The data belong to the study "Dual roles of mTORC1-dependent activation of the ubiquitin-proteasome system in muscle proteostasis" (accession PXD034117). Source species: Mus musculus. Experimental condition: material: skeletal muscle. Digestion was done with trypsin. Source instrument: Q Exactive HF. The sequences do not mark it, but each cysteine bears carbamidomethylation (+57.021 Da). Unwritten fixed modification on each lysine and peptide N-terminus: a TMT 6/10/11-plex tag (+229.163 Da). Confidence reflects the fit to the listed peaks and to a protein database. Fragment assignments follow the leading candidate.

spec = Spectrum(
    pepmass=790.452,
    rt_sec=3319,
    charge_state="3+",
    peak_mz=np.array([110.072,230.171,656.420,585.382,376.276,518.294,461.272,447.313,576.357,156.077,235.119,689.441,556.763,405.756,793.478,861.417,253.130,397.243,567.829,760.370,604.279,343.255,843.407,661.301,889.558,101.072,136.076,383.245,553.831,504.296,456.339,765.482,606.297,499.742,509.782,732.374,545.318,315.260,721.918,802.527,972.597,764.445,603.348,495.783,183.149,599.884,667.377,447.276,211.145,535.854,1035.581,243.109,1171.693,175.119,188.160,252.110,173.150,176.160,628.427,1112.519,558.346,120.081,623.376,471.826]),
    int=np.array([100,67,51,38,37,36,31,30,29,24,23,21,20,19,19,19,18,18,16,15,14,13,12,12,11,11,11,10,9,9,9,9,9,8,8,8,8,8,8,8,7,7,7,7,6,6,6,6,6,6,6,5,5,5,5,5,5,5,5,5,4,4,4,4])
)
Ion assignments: 110.072 [imm(H)], 230.171 [tag ion], 656.420 [b4], 585.382 [b3], 376.276 [y1], 518.294 [b7²⁺], 461.272 [b6²⁺], 447.313 [y2], 576.357 [y3], 689.441 [y4], 793.478 [b5], 397.243 [b5²⁺], 567.829 [b8²⁺], 343.255 [b1], 889.558 [y6], 101.072 [imm(Q)], 456.339 [b2], 765.482 [a5], 509.782 [b7-NH3²⁺], 732.374 [b11-NH3²⁺], 315.260 [a1], 802.527 [y5], 972.597 [y7-CH4SO], 603.348 [b9²⁺], 667.377 [b10²⁺], 1035.581 [b7], 243.109 [int. QN], 1171.693 [y9-CH4SO], 628.427 [a4], 558.346 [y3-H2O]
First choice: ILEAHQNVAQM[Oxidation]SLIEAK, 0.99
Mods: oxidation on M11 | Formula: C98[13C]8H179N25[15N]2O31S | Explained intensity: 65% | Bond coverage: 16 of 16 | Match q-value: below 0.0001 | Species: Mus musculus | Stretches of unproven order: none